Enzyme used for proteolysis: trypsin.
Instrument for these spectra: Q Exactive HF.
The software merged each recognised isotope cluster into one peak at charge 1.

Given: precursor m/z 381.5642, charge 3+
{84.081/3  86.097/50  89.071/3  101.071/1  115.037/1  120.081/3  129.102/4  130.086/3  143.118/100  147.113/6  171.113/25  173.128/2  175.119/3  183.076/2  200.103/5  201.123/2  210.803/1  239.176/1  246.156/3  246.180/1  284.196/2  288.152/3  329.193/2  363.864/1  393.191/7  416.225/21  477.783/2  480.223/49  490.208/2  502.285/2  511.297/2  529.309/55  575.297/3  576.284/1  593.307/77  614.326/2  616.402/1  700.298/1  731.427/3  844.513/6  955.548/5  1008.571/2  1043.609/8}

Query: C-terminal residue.
Lysine, i.e. K.

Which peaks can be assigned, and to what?
ion	m/z
y1 +K	147.11
y2 +V	246.18
y5 +KEI	616.40
y6 +D	731.43
y7 +L	844.51
y9 +AQ	1043.61
b2 +VA	171.11
y1-H2O	129.10
y1-NH3	130.09
y8-NH3	955.55
y8-H2O 2+	477.78
a2	143.12
int AQ	200.10
imm K-NH3	84.08
imm L/I	86.10
imm Q	101.07

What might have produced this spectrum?
VAQLDKEIVK
Reliability: high, 99%
Also possible: none close

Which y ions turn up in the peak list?
y1, y2, y5, y6, y7 and y9.

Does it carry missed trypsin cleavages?
Yes, 1: after K6.

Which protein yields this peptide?
A-type ATP synthase subunit I (atpI, A0A060HN12), residues 250 to 259.